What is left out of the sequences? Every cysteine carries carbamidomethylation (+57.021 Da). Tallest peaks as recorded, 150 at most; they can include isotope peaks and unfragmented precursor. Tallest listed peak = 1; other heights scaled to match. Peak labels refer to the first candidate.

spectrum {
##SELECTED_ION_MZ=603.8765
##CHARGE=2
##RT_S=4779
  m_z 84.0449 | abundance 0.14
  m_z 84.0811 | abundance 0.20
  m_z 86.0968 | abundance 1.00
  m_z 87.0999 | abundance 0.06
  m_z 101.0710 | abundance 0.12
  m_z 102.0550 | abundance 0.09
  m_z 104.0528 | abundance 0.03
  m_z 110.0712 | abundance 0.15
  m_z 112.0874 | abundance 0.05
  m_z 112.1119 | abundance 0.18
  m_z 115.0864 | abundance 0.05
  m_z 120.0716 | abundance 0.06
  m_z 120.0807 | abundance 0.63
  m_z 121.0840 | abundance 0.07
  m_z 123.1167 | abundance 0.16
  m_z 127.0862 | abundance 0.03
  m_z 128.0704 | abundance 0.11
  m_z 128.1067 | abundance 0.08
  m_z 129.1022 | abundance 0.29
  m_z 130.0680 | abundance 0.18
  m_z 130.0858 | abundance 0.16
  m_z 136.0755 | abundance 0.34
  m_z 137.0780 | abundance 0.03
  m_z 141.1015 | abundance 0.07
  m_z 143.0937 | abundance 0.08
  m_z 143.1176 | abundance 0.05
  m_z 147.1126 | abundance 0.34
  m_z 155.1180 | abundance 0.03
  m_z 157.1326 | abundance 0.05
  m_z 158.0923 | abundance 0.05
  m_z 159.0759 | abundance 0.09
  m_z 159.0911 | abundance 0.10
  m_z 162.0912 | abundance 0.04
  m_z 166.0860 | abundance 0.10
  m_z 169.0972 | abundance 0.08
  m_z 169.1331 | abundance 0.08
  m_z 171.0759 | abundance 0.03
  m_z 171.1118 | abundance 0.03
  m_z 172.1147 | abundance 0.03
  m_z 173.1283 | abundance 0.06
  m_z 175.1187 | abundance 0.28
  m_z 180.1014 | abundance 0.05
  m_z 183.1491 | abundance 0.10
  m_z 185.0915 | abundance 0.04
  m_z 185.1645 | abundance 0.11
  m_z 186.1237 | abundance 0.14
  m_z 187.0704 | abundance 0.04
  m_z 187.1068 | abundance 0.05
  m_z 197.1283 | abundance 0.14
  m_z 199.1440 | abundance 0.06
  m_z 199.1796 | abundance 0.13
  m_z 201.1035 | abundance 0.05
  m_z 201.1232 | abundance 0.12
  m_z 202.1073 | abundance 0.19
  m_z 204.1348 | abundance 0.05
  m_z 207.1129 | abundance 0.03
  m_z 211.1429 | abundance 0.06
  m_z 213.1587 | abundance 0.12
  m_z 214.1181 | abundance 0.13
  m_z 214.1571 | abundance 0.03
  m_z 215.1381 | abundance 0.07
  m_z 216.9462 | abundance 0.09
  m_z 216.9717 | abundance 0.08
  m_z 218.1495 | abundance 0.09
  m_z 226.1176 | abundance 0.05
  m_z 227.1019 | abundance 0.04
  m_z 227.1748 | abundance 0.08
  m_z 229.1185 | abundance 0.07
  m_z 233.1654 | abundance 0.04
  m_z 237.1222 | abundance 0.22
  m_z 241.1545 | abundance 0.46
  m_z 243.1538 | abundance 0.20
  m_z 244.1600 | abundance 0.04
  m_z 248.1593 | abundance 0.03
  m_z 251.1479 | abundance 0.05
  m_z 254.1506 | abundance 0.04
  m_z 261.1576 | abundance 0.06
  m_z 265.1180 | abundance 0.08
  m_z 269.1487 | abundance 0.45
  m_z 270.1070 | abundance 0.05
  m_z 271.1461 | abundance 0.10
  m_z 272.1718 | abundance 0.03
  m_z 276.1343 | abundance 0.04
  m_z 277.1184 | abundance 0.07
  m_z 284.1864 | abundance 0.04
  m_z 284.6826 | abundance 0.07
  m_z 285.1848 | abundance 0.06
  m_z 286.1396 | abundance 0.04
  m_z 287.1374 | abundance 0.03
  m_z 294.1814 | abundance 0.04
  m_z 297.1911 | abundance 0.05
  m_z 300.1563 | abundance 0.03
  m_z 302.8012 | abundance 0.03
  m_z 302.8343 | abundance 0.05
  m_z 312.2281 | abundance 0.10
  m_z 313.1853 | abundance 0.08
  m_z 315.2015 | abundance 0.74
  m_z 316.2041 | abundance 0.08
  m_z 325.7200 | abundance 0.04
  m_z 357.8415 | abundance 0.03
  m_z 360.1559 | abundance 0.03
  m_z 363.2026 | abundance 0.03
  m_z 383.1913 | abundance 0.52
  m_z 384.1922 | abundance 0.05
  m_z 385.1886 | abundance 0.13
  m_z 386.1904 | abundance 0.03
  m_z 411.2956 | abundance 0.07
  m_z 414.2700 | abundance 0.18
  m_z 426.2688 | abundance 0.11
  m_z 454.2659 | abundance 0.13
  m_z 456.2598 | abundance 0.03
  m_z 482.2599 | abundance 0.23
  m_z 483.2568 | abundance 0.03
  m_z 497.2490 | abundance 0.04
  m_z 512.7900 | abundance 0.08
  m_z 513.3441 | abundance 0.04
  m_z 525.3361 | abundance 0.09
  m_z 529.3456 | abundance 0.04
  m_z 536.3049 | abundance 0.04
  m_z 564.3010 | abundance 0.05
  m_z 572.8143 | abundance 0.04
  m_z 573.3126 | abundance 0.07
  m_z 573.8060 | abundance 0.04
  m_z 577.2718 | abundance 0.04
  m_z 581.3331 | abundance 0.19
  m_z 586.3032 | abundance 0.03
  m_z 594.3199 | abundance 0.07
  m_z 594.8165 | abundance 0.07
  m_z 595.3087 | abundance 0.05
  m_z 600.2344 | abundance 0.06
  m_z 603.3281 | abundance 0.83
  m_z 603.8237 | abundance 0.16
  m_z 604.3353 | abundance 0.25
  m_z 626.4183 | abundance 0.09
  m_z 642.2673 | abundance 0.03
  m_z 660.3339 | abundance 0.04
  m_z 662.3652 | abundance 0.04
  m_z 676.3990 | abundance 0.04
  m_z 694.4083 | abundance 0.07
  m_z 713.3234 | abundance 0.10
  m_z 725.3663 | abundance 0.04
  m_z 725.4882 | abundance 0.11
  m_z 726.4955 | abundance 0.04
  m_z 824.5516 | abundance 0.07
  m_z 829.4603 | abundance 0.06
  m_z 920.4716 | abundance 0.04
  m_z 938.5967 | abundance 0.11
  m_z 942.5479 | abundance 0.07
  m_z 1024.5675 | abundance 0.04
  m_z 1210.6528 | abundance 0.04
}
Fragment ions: 147.1126 (y1 +K) | 218.1495 (y2 +A) | 315.2015 (y3 +P) | 414.2700 (y4 +V) | 513.3441 (y5 +V) | 626.4183 (y6 +L) | 725.4882 (y7 +V) | 824.5516 (y8 +V) | 938.5967 (y9 +N) | 269.1487 (b2 +(+26.02)-IE) | 383.1913 (b3 +N) | 482.2599 (b4 +V) | 581.3331 (b5 +V) | 694.4083 (b6 +L) | 129.1022 (y1-H2O) | 130.0858 (y1-NH3) | 201.1232 (y2-NH3) | 297.1911 (y3-H2O) | 564.3010 (b5-NH3) | 676.3990 (b6-H2O) | 112.1119 (a1) | 241.1545 (a2) | 454.2659 (a4) | 312.2281 (int. VVL) | 313.1853 (int. NVV) | 411.2956 (int. VVLV) | 426.2688 (int. NVVL) | 84.0449 (E-H2O immonium) | 84.0811 (K-NH3 immonium) | 86.0968 (L/I immonium) | 102.0550 (E immonium) | 87.0999 (L/I immonium M+1) | 316.2041 (y3 M+1) | 384.1922 (b3 M+1) | 726.4955 (y7 M+1)
Candidate peptides:
  (+26.02)-IENVVLVVPAK, 90%
Mods: an acetaldehyde adduct on the N-terminus
Mass error: +0.1 ppm
Matched intensity: 41%
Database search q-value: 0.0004
Source protein: Xaa-Pro aminopeptidase 1 (Xpnpep1, Q6P1B1)
Protein's organism: Mus musculus
Residues whose order the peaks leave open: I1-E2

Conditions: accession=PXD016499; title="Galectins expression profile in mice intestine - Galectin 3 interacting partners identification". The specimen is from Mus musculus. The sample: strain: C57BL/6; material: jejunum enterocytes. Proteins were subjected to digestion with trypsin. The experiment used HCD for fragmentation.